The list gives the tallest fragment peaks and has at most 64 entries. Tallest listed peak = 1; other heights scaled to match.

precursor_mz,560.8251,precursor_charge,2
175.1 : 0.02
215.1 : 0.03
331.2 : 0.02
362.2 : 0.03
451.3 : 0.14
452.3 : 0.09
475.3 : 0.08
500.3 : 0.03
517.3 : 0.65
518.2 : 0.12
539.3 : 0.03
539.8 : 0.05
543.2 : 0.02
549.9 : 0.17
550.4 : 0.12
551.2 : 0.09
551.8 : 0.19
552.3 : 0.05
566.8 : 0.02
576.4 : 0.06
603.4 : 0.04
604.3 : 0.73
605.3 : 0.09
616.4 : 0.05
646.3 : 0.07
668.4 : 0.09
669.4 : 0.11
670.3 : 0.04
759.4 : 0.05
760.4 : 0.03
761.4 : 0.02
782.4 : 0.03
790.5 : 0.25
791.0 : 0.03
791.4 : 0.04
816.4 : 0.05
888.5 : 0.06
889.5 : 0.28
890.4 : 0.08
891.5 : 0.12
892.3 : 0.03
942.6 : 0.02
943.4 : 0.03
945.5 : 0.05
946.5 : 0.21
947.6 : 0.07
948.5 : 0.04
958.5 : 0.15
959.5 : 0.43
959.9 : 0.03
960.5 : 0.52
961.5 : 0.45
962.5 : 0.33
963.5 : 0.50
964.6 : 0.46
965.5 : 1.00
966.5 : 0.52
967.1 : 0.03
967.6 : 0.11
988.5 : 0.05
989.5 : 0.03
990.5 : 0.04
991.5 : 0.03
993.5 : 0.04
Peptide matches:
* [+304.2071]-GLEWVGR: 99%
Modifications: a TMTpro tag on the N-terminus
Calculated monoisotopic mass: 1119.6361 Da
Precursor error: -0.4 ppm
Backbone bonds with an ion: 6 of 6
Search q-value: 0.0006
Stretches of unproven order: none
Annotation: y1 (175.1) | y2-NH3 (215.1) | y3 (331.2) | b1 (362.2) | b2 (475.3) | y4-NH3 (500.3) | y4 (517.3) | y4 iso1 (518.2) | parent-H2O(2+) (551.8) | a3 (576.4) | b3 (604.3) | b3 iso1 (605.3) | y5 (646.3) | y6 (759.4) | b4 (790.5) | b5 (889.5) | b5 iso1 (890.4) | b6 (946.5) | b6 iso1 (947.6)

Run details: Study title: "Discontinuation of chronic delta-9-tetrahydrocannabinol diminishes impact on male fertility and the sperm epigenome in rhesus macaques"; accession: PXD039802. Species of origin: Macaca mulatta. Sample details: run type: fraction series; material: seminal fluid; mixed conditions: pre-THC, moderate THC, heavy THC and post-discontinuation samples plus pooled reference. Proteolysis was carried out with trypsin. The mass spectrometer used for acquisition was Orbitrap Fusion. MS2 resolution: low (0.5 m/z tolerance).